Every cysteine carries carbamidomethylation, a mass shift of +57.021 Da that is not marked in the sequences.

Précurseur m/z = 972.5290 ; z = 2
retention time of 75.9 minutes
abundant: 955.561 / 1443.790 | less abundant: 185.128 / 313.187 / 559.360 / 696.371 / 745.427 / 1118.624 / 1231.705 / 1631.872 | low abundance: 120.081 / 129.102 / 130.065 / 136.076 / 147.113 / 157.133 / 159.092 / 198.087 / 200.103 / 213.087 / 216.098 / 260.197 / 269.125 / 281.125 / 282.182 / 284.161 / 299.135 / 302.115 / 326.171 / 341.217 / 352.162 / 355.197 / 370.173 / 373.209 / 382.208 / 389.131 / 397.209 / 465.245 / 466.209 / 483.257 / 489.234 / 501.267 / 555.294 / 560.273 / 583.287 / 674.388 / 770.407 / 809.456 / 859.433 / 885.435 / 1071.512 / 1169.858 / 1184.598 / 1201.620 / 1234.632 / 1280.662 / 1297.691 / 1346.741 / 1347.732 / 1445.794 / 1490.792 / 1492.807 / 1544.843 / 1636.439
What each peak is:
147.11 → y1 +K
260.20 → y2 +L
559.36 → y4 +WI
674.39 → y5 +D
745.43 → y6 +A
955.56 → y8 +PI
1118.62 → y9 +Y
1231.71 → y10 +I
1346.74 → y11 +D
1443.79 → y12 +P
1544.84 → y13 +T
1631.87 → y14 +S
185.13 → b2 +IA
313.19 → b3 +Q
501.27 → b5 +ST
129.10 → y1-H2O
382.21 → b4-H2O
483.26 → b5-H2O
157.13 → a2
198.09 → QS-H2O internal
200.10 → AQ internal
213.09 → PD internal
216.10 → QS internal
282.18 → PIA internal
302.12 → DW internal
326.17 → PDI internal
397.21 → PIAD internal
489.23 → PDIY internal
583.29 → PIADW internal
696.37 → PIADWI internal
136.08 → imm. Y
159.09 → imm. W
Hits:
* IAQSTPDIYPIADWILK [99%]
Theoretical neutral mass: 1943.0404 Da | Error: +1.6 ppm | Bonds covered: 13 of 16 | Precursor neutral mass: 1943.043 Da | Residues the ladder does not order: I1-A2, P10-I11, W14-I15

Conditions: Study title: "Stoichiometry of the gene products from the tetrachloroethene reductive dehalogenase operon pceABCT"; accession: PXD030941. The proteins were cleaved with trypsin. Note that the instrument was Orbitrap Exploris 480.